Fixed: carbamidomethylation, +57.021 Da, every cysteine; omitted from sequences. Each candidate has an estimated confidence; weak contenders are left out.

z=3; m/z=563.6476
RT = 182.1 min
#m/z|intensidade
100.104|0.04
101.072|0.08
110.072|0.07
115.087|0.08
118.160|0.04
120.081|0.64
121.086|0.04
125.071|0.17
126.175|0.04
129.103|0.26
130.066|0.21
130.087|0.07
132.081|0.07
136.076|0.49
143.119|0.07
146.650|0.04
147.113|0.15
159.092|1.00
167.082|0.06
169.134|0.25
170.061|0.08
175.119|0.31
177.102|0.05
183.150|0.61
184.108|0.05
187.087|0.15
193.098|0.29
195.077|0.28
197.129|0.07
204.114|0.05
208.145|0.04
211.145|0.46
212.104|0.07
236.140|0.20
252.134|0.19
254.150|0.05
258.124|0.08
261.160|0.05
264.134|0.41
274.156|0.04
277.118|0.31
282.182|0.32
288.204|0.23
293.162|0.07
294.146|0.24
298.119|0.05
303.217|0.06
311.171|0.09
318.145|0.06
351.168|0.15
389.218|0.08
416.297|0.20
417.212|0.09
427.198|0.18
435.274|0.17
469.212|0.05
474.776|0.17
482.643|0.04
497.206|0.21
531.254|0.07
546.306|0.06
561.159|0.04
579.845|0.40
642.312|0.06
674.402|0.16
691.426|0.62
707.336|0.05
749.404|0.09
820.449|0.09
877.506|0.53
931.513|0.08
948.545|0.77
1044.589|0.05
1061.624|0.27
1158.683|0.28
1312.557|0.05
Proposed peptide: NPVGYPLAWQFLRK (99%)
Modified residues: none
Calculated monoisotopic mass: 1687.9198 Da
Matched intensity: 68%
Organism: Homo sapiens
Measured neutral mass: 1687.921 Da
Order taken from the database: N1-P2, G4-Y5
Peak assignments: imm(Q) (101.072); imm(F) (120.081); imm(F) 13C (121.086); y1-H2O (129.103); y1-NH3 (130.087); imm(Y) (136.076); y1 (147.113); imm(W) (159.092); internal-PV-CO (169.134); internal-PL-CO (183.150); a2 (184.108); b2-NH3 (195.077); internal-PV (197.129); internal-PL (211.145); b2 (212.104); internal-PVG (254.150); internal-AW (258.124); internal-FL (261.160); y4 2+ (282.182); b3-H2O (293.162); b3-NH3 (294.146); y2 (303.217); b3 (311.171); internal-GYP (318.145); b4-NH3 (351.168); internal-QFL (389.218); y3 (416.297); internal-PVGY (417.212); y7 2+ (474.776); b5 (531.254); y9 2+ (579.845); y5-NH3 (674.402); y5 (691.426); y6 (877.506); y7-NH3 (931.513); y7 (948.545); y8-NH3 (1044.589); y8 (1061.624); y9 (1158.683)

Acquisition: The sample originates from Homo sapiens. Recorded for this sample: material: peripheral blood mononuclear cells; treatment: untreated control; extract: cytoplasmic proteins; method: LC-MS/MS, Q Exactive. Digestion was done with trypsin. Frag. method: HCD.